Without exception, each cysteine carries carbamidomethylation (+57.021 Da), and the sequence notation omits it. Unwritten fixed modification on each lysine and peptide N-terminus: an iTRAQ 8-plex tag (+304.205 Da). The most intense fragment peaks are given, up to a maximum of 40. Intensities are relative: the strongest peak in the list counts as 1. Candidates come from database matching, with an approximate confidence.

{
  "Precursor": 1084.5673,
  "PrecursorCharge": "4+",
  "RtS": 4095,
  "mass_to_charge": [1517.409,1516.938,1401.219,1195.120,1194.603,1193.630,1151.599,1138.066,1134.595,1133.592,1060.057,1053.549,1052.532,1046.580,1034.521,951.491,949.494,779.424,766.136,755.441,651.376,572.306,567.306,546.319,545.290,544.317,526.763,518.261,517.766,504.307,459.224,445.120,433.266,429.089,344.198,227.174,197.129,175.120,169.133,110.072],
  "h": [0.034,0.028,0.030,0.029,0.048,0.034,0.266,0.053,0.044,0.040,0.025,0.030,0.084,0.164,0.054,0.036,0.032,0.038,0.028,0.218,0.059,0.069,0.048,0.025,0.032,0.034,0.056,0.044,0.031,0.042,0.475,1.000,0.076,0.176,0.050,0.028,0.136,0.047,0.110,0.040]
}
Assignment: QAFQGDTVPVFDLLILGVGPDGHTCSLFPGHPLLQER
Certainty: probable
Could also be: -
Modified residues: only the fixed ones; Formula: C190[13C]7H304N51[15N]O56S; Error: -1.5 ppm; Explained intensity: 50%; Neutral mass: 4334.240 Da; Residues whose order the peaks leave open: G5-D6, P9-L27, G30-H31, P32-L33, L34-E36
Ion assignments:
175.120	y(1) +R
545.290	y(4) +LQE
755.441	y(6) +PL
949.494	y(8) +GH
1046.580	y(9) +P
1193.630	y(10) +F
433.266	b(1) +Q
504.307	b(2) +A
651.376	b(3) +F
779.424	b(4) +Q
951.491	b(6) +GD
1052.532	b(7) +T
1151.599	b(8) +V
1034.521	b(7)-H2O
1133.592	b(8)-H2O
1134.595	b(8)-NH3
344.198	int. PVF
459.224	int. PVFD
572.306	int. PVFDL
110.072	Imm-H
1053.549	b(7) isotope

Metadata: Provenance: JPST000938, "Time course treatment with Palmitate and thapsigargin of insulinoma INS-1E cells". The sample was prepared from Rattus rattus. The sample: material: INS-1E insulinoma cells; strain: INS-1E. The proteins had been digested by trypsin. Instrument used: LTQ Orbitrap Velos. Fragmentation used: HCD.